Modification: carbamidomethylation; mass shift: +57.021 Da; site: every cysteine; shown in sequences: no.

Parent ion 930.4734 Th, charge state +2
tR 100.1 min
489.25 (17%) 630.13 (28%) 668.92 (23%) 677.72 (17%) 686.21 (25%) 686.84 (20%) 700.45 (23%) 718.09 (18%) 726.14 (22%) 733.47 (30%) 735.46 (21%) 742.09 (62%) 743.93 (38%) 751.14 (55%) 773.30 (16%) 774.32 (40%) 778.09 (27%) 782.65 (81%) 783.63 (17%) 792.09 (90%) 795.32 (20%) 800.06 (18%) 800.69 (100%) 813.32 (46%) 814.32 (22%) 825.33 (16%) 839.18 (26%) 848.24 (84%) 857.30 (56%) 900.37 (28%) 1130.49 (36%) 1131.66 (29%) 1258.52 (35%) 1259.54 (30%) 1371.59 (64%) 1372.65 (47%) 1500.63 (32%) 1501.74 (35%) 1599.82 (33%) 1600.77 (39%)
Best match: SLLHNTFSTEQIEVLE
Confidence in the match: 99%
Alternatives: none found
Mods: none; Molecular formula: C82H130N20O29; Calculated mass: 1858.9313 Da; Matched intensity: 39%; Bond coverage: 8 of 15; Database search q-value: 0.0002; Neutral mass: 1858.932 Da; Residues whose order the peaks leave open: S1-L3, H4-F7, T9-E10, L15-E16
Peak annotations:
489.25 (17%) [y4] 630.13 (28%) [?] 668.92 (23%) [?] 677.72 (17%) [?] 686.21 (25%) [b12^2] 686.84 (20%) [?] 700.45 (23%) [?] 718.09 (18%) [?] 726.14 (22%) [?] 733.47 (30%) [?] 735.46 (21%) [?] 742.09 (62%) [?] 743.93 (38%) [?] 751.14 (55%) [?] 773.30 (16%) [?] 774.32 (40%) [y13^2] 778.09 (27%) [?] 782.65 (81%) [?] 783.63 (17%) [?] 792.09 (90%) [?] 795.32 (20%) [b7-H2O] 800.06 (18%) [?] 800.69 (100%) [?] 813.32 (46%) [b7] 814.32 (22%) [b7 iso1] 825.33 (16%) [?] 839.18 (26%) [?] 848.24 (84%) [?] 857.30 (56%) [?] 900.37 (28%) [b8] 1130.49 (36%) [b10] 1131.66 (29%) [b10 iso1] 1258.52 (35%) [b11] 1259.54 (30%) [b11 iso1] 1371.59 (64%) [b12] 1372.65 (47%) [b12 iso1] 1500.63 (32%) [b13] 1501.74 (35%) [b13 iso1] 1599.82 (33%) [b14] 1600.77 (39%) [b14 iso1]

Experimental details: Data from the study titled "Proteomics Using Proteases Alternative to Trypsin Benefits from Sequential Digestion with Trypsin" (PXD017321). In terms of species, the sample is from Schizosaccharomyces pombe OY26. Recorded for this sample: strain: oy26; material: whole cell lysate; extract: in-gel digest with GluC. Digestion of the proteins employed Glu-C. Instrument: LTQ Orbitrap Elite, CID. Fragment m/z values are accurate only to about 0.5.